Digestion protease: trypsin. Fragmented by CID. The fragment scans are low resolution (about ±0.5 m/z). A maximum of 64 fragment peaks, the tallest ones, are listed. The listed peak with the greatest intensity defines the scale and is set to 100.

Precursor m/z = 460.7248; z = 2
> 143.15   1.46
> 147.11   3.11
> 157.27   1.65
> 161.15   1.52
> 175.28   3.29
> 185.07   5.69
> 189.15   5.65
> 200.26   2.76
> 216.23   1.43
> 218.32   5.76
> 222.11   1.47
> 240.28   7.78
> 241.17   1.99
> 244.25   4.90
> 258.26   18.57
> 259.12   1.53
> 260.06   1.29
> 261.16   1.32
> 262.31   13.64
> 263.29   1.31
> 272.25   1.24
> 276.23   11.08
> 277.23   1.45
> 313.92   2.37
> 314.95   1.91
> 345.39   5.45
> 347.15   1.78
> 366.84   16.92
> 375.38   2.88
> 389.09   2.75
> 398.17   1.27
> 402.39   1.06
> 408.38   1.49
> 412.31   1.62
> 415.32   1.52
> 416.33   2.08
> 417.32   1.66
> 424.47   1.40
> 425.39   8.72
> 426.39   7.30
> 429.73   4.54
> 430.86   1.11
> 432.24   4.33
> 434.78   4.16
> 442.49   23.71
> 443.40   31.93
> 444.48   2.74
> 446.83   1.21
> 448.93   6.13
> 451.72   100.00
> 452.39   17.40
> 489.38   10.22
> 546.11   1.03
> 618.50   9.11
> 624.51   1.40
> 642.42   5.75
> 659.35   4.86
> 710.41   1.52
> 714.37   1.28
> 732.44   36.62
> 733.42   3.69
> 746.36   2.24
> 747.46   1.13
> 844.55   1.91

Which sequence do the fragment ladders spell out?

The uncharged mass of the precursor at m/z 460.7248 (2+) is 919.435 Da.

The y series goes from the C-terminus, and its starting value is water plus a proton (19.018):
y1 175.28: +156.26 = R
y2 262.31: +87.03 = S
y3 375.38: +113.07 = L/I
y4 489.38: +114.00 = N
y5 618.50: +129.12 = E
y6 732.44: +113.94 = N
Step from the last y ion to MH+: 188.00 = a gap that fits G + M, or S + T (order open)

Series: b; read from: N-terminus; start: a proton (1.007):
b2 189.15: +188.14 = a gap that fits G + M, or S + T (order open)
b4 432.24: +243.09 = a gap that fits D + K/Q, or E + N, or G + W, or R + S (order open)
b6 659.35: +227.11 = a gap that fits A + R, or K/Q + V, or L/I + N (order open)
b7 746.36: +87.01 = S
Gap from the last b ion to MH+ - H2O: 156.07 = R

Partial sequence: {188.14}NENLSR. Leu and Ile weigh the same, so both are written L.

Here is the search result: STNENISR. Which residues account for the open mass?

- ST: calculated 188.080, observed 188.14
The peptide's calculated mass is 919.436 Da.

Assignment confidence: secure
Matched peaks:
m/z 175.28: y1
m/z 189.15: b2
m/z 244.25: y2-H2O
m/z 262.31: y2
m/z 366.84: y6^2+
m/z 375.38: y3
m/z 432.24: b4
m/z 451.72: precursor-H2O^2+
m/z 489.38: y4
m/z 618.50: y5
m/z 642.42: b6-NH3
m/z 659.35: b6
m/z 732.44: y6
m/z 733.42: y6 isotope
m/z 746.36: b7
m/z 747.46: b7 isotope